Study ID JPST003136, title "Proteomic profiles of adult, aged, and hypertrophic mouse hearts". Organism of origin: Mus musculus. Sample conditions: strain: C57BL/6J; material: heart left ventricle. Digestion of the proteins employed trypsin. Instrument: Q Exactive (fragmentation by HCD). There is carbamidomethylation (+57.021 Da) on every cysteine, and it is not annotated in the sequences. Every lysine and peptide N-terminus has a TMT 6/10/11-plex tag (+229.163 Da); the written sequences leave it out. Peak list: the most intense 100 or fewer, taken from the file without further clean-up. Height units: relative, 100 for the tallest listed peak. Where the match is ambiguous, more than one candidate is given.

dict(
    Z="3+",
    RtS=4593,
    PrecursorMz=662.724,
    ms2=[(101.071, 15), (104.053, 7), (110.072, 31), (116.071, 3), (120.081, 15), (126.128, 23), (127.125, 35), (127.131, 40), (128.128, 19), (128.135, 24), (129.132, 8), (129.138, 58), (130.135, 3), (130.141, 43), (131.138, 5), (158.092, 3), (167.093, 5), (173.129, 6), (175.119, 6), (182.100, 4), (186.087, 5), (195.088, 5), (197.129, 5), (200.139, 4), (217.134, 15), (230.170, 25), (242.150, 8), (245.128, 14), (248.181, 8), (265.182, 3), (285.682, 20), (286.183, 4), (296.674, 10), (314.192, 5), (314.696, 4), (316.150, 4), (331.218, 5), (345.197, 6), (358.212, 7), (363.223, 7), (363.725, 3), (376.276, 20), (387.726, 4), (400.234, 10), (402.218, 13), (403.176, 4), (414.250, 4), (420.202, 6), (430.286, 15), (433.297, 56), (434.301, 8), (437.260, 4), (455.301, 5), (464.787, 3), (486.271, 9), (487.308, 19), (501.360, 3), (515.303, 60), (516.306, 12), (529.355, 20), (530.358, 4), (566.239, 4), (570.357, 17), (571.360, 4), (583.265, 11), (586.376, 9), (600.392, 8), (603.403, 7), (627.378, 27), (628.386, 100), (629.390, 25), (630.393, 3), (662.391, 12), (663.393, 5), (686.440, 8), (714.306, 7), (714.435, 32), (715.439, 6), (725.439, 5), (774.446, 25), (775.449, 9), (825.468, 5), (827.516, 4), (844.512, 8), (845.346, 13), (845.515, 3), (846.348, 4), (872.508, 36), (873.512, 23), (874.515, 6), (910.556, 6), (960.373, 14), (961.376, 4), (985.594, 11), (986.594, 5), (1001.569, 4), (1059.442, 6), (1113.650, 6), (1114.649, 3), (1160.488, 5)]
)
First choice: DGIIPFLQVFGHGK
Estimated confidence: high
Mods: only the fixed ones
Theoretical neutral mass: 1985.1504 Da
Cleavages seen: 13 of 13
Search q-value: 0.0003
Protein: Solute carrier family 12 member 7 (Slc12a7, Q9WVL3)
Organism: Mus musculus
Precursor neutral mass: 1985.150 Da
Assigned peaks: b4 628.386 | b3 515.303 | reporter ion 129.138 | y2 433.297 | reporter ion 130.141 | reporter ion 127.131 | b6 872.508 | reporter ion 127.125 | immonium H 110.072 | y4 627.378 | intact tag 230.170 | b4+i 629.390 | y5 774.446 | reporter ion 128.135 | reporter ion 126.128 | b6+i 873.512 | y1 376.276 | y3(2+) 285.682 | reporter ion 128.128 | a3 487.308 | y3 570.357 | int(PF-CO) 217.134 | immonium F 120.081 | immonium Q 101.071 | int(PF) 245.128 | b2 402.218 | b3+i 516.306 | b7 985.594 | y5+i 775.449 | int(PFLQ) 486.271 | a6 844.512 | a4 600.392 | reporter ion 129.132 | int(LQ) 242.150 | y2+i 434.301 | int(IPF) 358.212 | b8 1113.650 | b1 345.197 | b6+2i 874.515 | int(GH) 195.088 | y4(2+) 314.192 | b7+i 986.594 | reporter ion 131.138 | int(GH-CO) 167.093 | b5 725.439 | y5(2+) 387.726 | y4(2+)+i 314.696 | y3(2+)+i 286.183 | y6(2+) 437.260 | y7 1001.569 | y3+i 571.360 | b8+i 1114.649 | a6+i 845.515 | reporter ion 130.135 | b4+2i 630.393
Probably mixed in: TVVGQITVDMMYGGMR (3+, m/z 663.01): y1 175.119 | y4 420.202 | b2 430.286 | b3 529.355 | y5 583.265 | b4 586.376 | y6 714.306 | b5 714.435 | b6 827.516 | y7 845.346 | y8 960.373 | y9 1059.442 | y10 1160.488